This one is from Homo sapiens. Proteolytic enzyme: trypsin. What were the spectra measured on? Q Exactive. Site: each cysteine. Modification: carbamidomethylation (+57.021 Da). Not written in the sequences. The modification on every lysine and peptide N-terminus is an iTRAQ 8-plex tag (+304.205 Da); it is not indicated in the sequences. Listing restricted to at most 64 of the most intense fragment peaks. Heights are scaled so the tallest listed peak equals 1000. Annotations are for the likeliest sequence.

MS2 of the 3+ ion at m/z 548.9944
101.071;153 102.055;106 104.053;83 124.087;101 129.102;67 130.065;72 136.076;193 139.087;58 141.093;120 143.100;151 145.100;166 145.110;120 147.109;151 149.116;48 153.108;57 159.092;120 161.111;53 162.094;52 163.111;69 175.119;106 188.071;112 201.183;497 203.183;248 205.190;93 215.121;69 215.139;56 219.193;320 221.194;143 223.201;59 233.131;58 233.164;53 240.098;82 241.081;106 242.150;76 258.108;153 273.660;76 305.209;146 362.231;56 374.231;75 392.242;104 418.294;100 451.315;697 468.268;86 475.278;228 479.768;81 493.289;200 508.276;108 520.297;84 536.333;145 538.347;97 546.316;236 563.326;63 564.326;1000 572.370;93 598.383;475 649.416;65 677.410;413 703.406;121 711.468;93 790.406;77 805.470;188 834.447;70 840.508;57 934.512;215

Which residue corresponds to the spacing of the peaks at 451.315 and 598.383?
A gap of 147.068 fits phenylalanine (F), residue mass 147.068.

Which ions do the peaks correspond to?
451.315 = y1 +K | 598.383 = y2 +F | 711.468 = y3 +L | 840.508 = y4 +E | 392.242 = b1 +S | 493.289 = b2 +T | 564.326 = b3 +A | 677.410 = b4 +I | 805.470 = b5 +Q | 934.512 = b6 +E | 475.278 = b2-H2O | 546.316 = b3-H2O | 536.333 = a3 | 649.416 = a4 | 240.098 = internal-QE-H2O | 242.150 = internal-IQ | 258.108 = internal-QE | 101.071 = imm. Q | 102.055 = imm. E | 305.209 = intact tag

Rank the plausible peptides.
STAIQELFK
Confidence: 99%

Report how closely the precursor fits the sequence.
Computed m/z 548.9975, giving -5.7 ppm error.

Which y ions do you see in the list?
y1, y2, y3 and y4.